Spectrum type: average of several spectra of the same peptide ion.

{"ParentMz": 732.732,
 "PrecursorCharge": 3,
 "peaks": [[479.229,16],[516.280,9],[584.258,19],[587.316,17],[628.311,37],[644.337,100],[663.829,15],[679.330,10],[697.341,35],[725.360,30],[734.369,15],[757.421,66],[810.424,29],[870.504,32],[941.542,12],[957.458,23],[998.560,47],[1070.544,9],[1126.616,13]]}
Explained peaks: 516.280 is y4, 587.316 is y5, 644.337 is y6, 757.421 is y7, 870.504 is y8, 941.542 is y9, 998.560 is y10, 1126.616 is y11, 584.258 is b6, 697.341 is b7, 810.424 is b8, 957.458 is b9, 1070.544 is b10, 679.330 is b7-H2O
Sequences that fit: {"PSAEQALLM[Oxidation]LQGALIGAQNVR": "99%"}
Mods: oxidation on M9
Elemental formula: C94H162N28O30S
Theoretical neutral mass: 2195.1732 Da
Intensity explained: 79%

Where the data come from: The sample material stems from Zea mays. Fragmentation technique: CID.